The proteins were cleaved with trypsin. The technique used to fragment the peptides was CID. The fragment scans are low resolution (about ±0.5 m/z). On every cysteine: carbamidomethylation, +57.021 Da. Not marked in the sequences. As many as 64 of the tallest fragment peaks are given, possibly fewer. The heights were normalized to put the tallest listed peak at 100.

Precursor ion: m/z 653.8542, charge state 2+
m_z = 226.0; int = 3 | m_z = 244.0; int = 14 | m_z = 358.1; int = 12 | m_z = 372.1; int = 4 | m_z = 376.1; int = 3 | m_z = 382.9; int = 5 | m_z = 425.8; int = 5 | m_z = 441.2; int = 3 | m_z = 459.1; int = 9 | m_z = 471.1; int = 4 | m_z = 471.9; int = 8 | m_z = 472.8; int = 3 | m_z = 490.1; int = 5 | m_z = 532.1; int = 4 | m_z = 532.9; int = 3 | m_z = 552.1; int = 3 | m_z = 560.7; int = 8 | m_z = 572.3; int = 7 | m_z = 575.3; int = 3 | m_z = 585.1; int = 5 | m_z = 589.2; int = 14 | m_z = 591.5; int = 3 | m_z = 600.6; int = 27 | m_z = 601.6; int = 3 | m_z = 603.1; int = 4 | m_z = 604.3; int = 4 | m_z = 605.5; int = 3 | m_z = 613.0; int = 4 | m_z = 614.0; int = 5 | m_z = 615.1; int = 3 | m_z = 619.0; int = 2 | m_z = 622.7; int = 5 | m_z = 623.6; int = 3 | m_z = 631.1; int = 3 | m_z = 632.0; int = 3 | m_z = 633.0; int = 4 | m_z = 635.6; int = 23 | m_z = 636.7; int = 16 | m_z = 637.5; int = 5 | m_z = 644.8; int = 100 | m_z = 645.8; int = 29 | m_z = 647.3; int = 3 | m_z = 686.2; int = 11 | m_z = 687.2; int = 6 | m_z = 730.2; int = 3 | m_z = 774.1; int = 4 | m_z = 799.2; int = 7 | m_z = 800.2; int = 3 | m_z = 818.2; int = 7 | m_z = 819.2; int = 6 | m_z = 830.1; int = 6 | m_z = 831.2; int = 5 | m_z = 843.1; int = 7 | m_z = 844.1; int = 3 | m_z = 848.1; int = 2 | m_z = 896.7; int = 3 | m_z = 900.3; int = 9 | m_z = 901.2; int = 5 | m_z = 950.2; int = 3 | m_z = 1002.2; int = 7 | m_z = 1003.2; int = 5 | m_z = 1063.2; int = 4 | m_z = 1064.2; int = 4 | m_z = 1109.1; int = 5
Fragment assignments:
244.0,y2 +PK
372.1,y3 +K
459.1,y4 +S
572.3,y5 +I
686.2,y6 +N
900.3,y8 +TL
589.2,y11 2+ +GGY
490.1,b5-H2O
603.1,b6-H2O
644.8,parent-H2O 2+
687.2,y6 iso1
901.2,y8 iso1
Candidate: EGGYTLNISKPK
Probability: 0.99
Also possible: none
Modified residues: none
Calculated monoisotopic mass: 1305.6929 Da
Bonds covered: 7 of 11